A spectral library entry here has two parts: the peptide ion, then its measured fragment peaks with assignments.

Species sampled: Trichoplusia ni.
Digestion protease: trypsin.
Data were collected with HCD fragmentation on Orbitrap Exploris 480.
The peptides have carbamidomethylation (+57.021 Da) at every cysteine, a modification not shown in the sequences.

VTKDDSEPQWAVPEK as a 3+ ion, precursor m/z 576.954
129.1024 | 0.255 = y1-H2O
130.0863 | 0.093 = y1-NH3
145.0975 | 0.094
147.1127 | 0.212 = y1
159.0916 | 0.364 = immonium W
167.0816 | 0.126
173.1287 | 0.085 = a2
195.0759 | 0.213
198.1233 | 0.055 = int(PQ-CO)
199.1081 | 0.052 = int(EP-CO)
201.1234 | 0.058 = b2
226.1180 | 0.302 = int(PQ)
227.1031 | 0.163 = int(EP)
258.1243 | 0.065 = int(WA)
258.1449 | 0.055 = y2-H2O
373.2080 | 1.000 = y3
386.2329 | 0.058
429.7488 | 0.051
469.2419 | 0.129 = y8-NH3^2
472.2772 | 0.136 = y4
477.7554 | 0.132 = y8^2
483.2334 | 0.064 = int(PQWA)
543.3162 | 0.152 = y5
557.2203 | 0.092
575.2305 | 0.136
582.3033 | 0.070 = int(PQWAV)
646.3076 | 0.075 = b6
658.2664 | 0.055
676.2800 | 0.081
729.3932 | 0.382 = y6
757.3364 | 0.087 = b7-H2O
770.4501 | 0.066
771.4582 | 0.095
775.3474 | 0.162 = b7
840.4280 | 0.072 = y7-NH3
857.4638 | 0.077
858.4850 | 0.111
920.4769 | 0.060
954.5160 | 0.052
1000.4581 | 0.106 = b9
Match confidence: 0.99

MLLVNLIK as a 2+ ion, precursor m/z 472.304
122.8819 | 0.021
129.1022 | 0.042 = y1-H2O
130.1300 | 0.019
147.1127 | 0.097 = y1
172.1152 | 0.282
185.1644 | 0.031 = int(LV-CO)
199.1803 | 0.044 = int(LL-CO)
200.1394 | 0.026 = int(NL-CO)
201.1511 | 0.024
213.1597 | 0.032 = int(LV)
214.1189 | 0.052 = int(VN)
217.1366 | 1.000 = a2
227.1752 | 0.035 = int(LL)
228.1340 | 0.078 = int(NL)
245.1314 | 0.215 = b2
259.4769 | 0.021
260.1968 | 0.065 = y2
261.1550 | 0.027
304.0659 | 0.023
327.2023 | 0.372 = int(LVN)
327.2249 | 0.027
341.2189 | 0.076 = int(NLI)
356.1712 | 0.032
358.2184 | 0.027 = b3
373.2818 | 0.046 = y3
380.5493 | 0.022
395.2645 | 0.027
412.2917 | 0.108
440.2853 | 0.226 = int(LLVN)
454.3032 | 0.042
487.3238 | 0.116 = y4
510.4151 | 0.025
525.3760 | 0.038
536.3469 | 0.022
553.3702 | 0.058
586.3921 | 0.233 = y5
684.4139 | 0.024 = b6
699.4761 | 0.504 = y6
761.3203 | 0.021
812.5588 | 0.183 = y7
Match confidence: 0.99

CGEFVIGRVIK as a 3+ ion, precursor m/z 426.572
120.0807 | 0.938 = immonium F
127.0501 | 0.129
129.1021 | 0.226 = y1-H2O
130.0862 | 0.376 = y1-NH3
133.0430 | 0.493 = a1
141.1021 | 0.107
144.0114 | 0.121
147.1127 | 0.351 = y1
156.0766 | 0.508
159.1126 | 0.110
173.0379 | 0.123
173.1282 | 0.201
183.1128 | 0.154
201.0327 | 0.166
201.1231 | 0.867
218.0591 | 0.274 = b2
219.1488 | 0.269
229.1180 | 0.143
235.1186 | 0.191
247.1300 | 0.129
249.1228 | 0.134
275.1248 | 0.427
286.6982 | 0.113 = y5^2
334.1396 | 0.173 = int(GEF)
343.2387 | 0.289 = y6^2
347.1020 | 0.391 = b3
392.7731 | 0.233 = y7^2
394.1728 | 0.181
444.2924 | 0.116
466.3074 | 0.165 = y8^2
494.1695 | 0.156 = b4
549.2427 | 0.138
555.3610 | 0.113 = y5-NH3
557.3755 | 0.135
559.3391 | 0.113 = y10^2
572.3878 | 0.714 = y5
626.7770 | 0.104
627.2784 | 0.107
685.4717 | 1.000 = y6
784.5400 | 0.313 = y7
Match confidence: 0.99

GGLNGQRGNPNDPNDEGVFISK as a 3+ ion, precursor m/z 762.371
120.0807 | 0.188 = immonium F
134.0200 | 0.123
147.1129 | 0.138 = y1
167.0821 | 0.183
212.1030 | 0.413 = int(NP)
228.1340 | 0.313 = b3
234.1445 | 0.642 = y2
304.1645 | 0.149 = int(GVF)
310.1030 | 0.171
327.1292 | 0.729 = int(PND)
492.2732 | 0.143
494.2969 | 0.344 = y4
553.2808 | 0.428 = y10^2
627.2947 | 0.214
650.3914 | 0.354 = y6
716.3429 | 0.210 = y13^2
740.3741 | 0.146 = b8
753.8900 | 0.167
779.4296 | 0.195 = y7
837.3957 | 0.201 = b9-NH3
839.3725 | 0.205
854.4207 | 1.000 = b9
894.4593 | 0.157 = y8
953.4235 | 0.191
991.4742 | 0.190 = y9-NH3
1008.5012 | 0.354 = y9
1009.5256 | 0.141
1029.9934 | 0.187
1065.5316 | 0.160 = b11
1105.5499 | 0.781 = y10
1163.5326 | 0.215 = b12-NH3
1164.5123 | 0.197
1180.5447 | 0.901 = b12
1220.5846 | 0.223 = y11
1460.2378 | 0.145
1508.9130 | 0.155
1546.9967 | 0.138
1858.4081 | 0.151
Match confidence: 0.99

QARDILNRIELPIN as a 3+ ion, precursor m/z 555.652
120.0806 | 0.058
129.1021 | 0.050
130.0860 | 0.026
133.0607 | 1.000 = y1
147.1124 | 0.035
159.1127 | 0.029
183.1488 | 0.125 = int(LP-CO)
211.1441 | 0.056 = int(LP)
326.1694 | 0.042 = y3-NH3
343.1980 | 0.046 = y3
397.8901 | 0.032
471.2307 | 0.038 = b4
475.7604 | 0.052 = b8-NH3^2
484.2734 | 0.052 = b8^2
540.8173 | 0.032 = b9^2
588.3200 | 0.021
591.3400 | 0.116
596.3329 | 0.062 = b10-H2O^2
596.8260 | 0.123 = b10-NH3^2
605.3382 | 0.956 = b10^2
629.2679 | 0.021
638.8766 | 0.034
647.8823 | 0.263
652.8743 | 0.053 = b11-H2O^2
653.3701 | 0.071 = b11-NH3^2
661.8804 | 0.836 = b11^2
688.9153 | 0.029
696.4083 | 0.027
701.4006 | 0.046 = b12-H2O^2
709.9135 | 0.029
710.4070 | 0.298 = b12^2
743.9456 | 0.123
744.4438 | 0.160
752.9508 | 0.909
757.9460 | 0.022 = b13-H2O^2
758.4377 | 0.045 = b13-NH3^2
766.9481 | 0.333 = b13^2
950.5189 | 0.025 = b8-NH3
1192.6500 | 0.021 = b10-NH3
1305.7281 | 0.033 = b11-NH3
Match confidence: 0.99